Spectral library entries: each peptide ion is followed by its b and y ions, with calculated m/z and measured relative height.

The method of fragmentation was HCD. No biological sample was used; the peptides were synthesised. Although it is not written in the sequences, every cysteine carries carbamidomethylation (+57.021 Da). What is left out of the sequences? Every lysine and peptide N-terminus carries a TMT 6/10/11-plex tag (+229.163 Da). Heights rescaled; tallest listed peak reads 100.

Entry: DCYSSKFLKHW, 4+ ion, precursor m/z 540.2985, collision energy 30
- [205.10,8] = y1
- [342.16,25] = y2
- [345.20,5] = b1
- [350.21,4] = y3^2
- [406.75,3] = y4^2
- [468.62,1] = y7^3
- [480.29,4] = y5^2
- [505.23,11] = b2
- [600.31,20] = b6^2
- [605.33,3] = y10^3
- [606.35,100] = b9^3
- [652.03,32] = b10^3
- [673.84,9] = b7^2
- [699.41,6] = y3
- [702.43,3] = y7^2
- [730.39,4] = b8^2
- [745.95,2] = y8^2
- [812.50,1] = y4

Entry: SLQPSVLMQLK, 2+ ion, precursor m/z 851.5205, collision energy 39
- [317.20,53] = b1
- [376.28,48] = y1
- [430.29,66] = b2
- [489.36,28] = y2
- [558.34,100] = b3
- [572.85,1] = y8^2
- [617.42,25] = y3
- [655.40,3] = b4
- [742.43,16] = b5
- [748.46,25] = y4
- [841.50,20] = b6
- [861.54,20] = y5
- [954.58,17] = b7
- [960.61,6] = y6
- [1047.64,6] = y7
- [1085.62,9] = b8
- [1144.70,50] = y8
- [1213.68,8] = b9
- [1272.75,5] = y9
- [1326.77,3] = b10
- [1385.84,3] = y10

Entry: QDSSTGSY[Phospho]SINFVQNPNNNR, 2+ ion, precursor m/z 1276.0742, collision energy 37
- [175.12,19] = y1
- [289.16,11] = y2
- [358.23,38] = b1
- [403.20,11] = y3
- [473.26,100] = b2
- [560.29,21] = b3
- [614.30,67] = y5
- [647.32,16] = b4
- [728.34,23] = y6
- [748.37,12] = b5
- [805.39,7] = b6
- [856.40,24] = y7
- [892.42,8] = b7
- [955.47,12] = y8
- [1102.54,8] = y9
- [1135.45,4] = b8
- [1216.58,12] = y10
- [1222.48,5] = b9
- [1335.57,5] = b10
- [1416.70,7] = y12
- [1449.61,7] = b11

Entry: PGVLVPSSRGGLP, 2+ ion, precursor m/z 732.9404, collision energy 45
- [116.07,30] = y1
- [384.24,55] = b2
- [483.31,85] = b3
- [499.30,8] = y5
- [561.85,5] = b9^2
- [586.33,8] = y6
- [596.40,100] = b4
- [618.87,5] = b11^2
- [673.36,12] = y7
- [695.47,63] = b5
- [770.42,35] = y8
- [869.48,15] = y9
- [879.55,4] = b7
- [966.58,3] = b8
- [982.57,15] = y10
- [1081.64,5] = y11
- [1138.66,13] = y12
- [1236.73,7] = b11

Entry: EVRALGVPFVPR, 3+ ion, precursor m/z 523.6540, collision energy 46
- [175.12,70] = y1
- [272.17,77] = y2
- [307.69,38] = b3^2
- [308.18,15] = y5^2
- [343.21,6] = b4^2
- [359.21,56] = b1
- [371.24,24] = y3
- [399.76,5] = b5^2
- [428.27,73] = b6^2
- [458.28,32] = b2
- [477.80,76] = b7^2
- [518.31,56] = y4
- [526.33,51] = b8^2
- [556.34,4] = y10^2
- [599.86,18] = b9^2
- [605.87,13] = y11^2
- [614.38,7] = b3
- [615.36,100] = y5
- [685.42,2] = b4
- [714.43,6] = y6
- [771.45,31] = y7
- [855.52,20] = b6
- [884.54,13] = y8
- [954.59,17] = b7
- [955.57,29] = y9
- [1198.71,4] = b9